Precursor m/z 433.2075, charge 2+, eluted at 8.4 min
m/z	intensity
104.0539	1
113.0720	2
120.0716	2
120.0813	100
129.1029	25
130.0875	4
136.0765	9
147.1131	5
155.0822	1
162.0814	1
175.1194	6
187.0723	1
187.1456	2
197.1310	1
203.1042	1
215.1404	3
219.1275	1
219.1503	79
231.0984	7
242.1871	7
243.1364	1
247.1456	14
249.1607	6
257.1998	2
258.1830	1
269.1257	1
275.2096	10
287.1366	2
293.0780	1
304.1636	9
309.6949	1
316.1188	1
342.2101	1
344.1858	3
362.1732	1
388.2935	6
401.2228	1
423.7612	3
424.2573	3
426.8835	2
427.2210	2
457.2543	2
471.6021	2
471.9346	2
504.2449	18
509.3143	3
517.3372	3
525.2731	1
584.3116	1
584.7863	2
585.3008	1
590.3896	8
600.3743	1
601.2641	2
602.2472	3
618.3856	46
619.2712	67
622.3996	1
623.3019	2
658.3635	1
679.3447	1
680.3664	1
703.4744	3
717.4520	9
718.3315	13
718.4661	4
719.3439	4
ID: FVDAEER (high)
Modified residues: none | Chemical formula: C37H56N10O14 | Theoretical neutral mass: 864.3977 Da | Bonds covered: 4 of 6 | From protein: DegT/DnrJ/EryC1/StrS aminotransferase family (DEACI_2050, A0A8S0W5I8) | Species: Acididesulfobacillus acetoxydans | Precursor neutral mass: 864.400 Da | Order not shown by the fragments: F1-V2, A4-E5
Fragment matches:
m/z 120.0813: F immonium
m/z 219.1503: a2
m/z 619.2712: y5
m/z 504.2449: y4
m/z 247.1456: b2
m/z 304.1636: y2
m/z 175.1194: y1
m/z 602.2472: y5-NH3
m/z 601.2641: y5-H2O
m/z 287.1366: y2-NH3
m/z 362.1732: b3
m/z 187.0723: internal DA

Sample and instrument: The material is from Acididesulfobacillus acetoxydans. Recorded for this sample: strain: DSM 29876; material: cells; medium: anoxic basal medium with glycerol and yeast extract; time: mid-exponential phase; treatment: sulfate as electron acceptor (20 mM sulfate). The peptides come from proteins digested with trypsin. Fragment spectra were generated by HCD and measured on Orbitrap Exploris 480.